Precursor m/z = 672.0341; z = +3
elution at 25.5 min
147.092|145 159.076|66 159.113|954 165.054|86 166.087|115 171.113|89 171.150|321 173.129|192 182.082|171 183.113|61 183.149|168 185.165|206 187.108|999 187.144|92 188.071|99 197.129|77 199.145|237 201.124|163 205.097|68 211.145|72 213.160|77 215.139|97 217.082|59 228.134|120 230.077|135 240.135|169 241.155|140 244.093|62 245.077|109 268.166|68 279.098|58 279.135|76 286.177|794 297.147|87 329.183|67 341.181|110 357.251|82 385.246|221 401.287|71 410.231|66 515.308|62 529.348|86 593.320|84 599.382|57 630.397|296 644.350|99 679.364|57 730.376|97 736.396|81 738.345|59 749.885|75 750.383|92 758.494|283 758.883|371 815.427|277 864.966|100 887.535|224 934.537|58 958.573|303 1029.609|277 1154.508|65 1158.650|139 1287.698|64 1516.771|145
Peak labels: 401.287 y(3) +RLL | 529.348 y(4) +Q | 630.397 y(5) +T | 758.494 y(6) +K | 887.535 y(7) +E | 958.573 y(8) +A | 1029.609 y(9) +A | 515.308 y(9)++ | 1158.650 y(10) +E | 1287.698 y(11) +E | 644.350 y(11)++ | 730.376 y(13)++ +GD | 1516.771 y(14) +G | 758.883 y(14)++ | 815.427 y(15)++ +I | 864.966 y(16)++ +V | 187.108 b(2) +SV | 286.177 b(3) +V | 385.246 b(4) +V | 749.885 y(14)-H2O++ | 268.166 b(3)-H2O | 159.113 a(2) | 357.251 a(4) | 171.113 internal IG | 171.150 internal VV-CO | 185.165 internal VI-CO | 199.145 internal VV | 213.160 internal VI | 217.082 internal DE-CO | 228.134 internal IGG | 230.077 internal GGD | 245.077 internal DE | 329.183 internal AEK | 750.383 y(14)-H2O++ 13C
Best match: SVVVIGGDEEAAEKTQRLL (very strong)
Formula: C86H148N24O31 | Monoisotopic mass: 2013.0742 Da | Precursor error: +3.1 ppm | Explained intensity: 72% | Bond coverage: 14 of 18 | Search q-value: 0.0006 | Organism: Nitrospira moscoviensis | Residues whose order the peaks leave open: S1-V2, G7-D8, R17-L19

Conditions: Source species: Nitrospira moscoviensis. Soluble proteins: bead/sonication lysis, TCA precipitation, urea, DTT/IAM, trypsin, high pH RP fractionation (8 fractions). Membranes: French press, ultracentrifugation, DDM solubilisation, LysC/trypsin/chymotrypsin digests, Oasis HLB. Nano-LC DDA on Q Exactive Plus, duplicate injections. Recorded for this sample: strain: M-1; genome: NZ_CP011801.1; material: cells; medium: NOB mineral salts medium with nitrite; setting: membrane bioreactor, steady state; extract: membrane protein fraction (DDM solubilised). Digestion: chymotrypsin.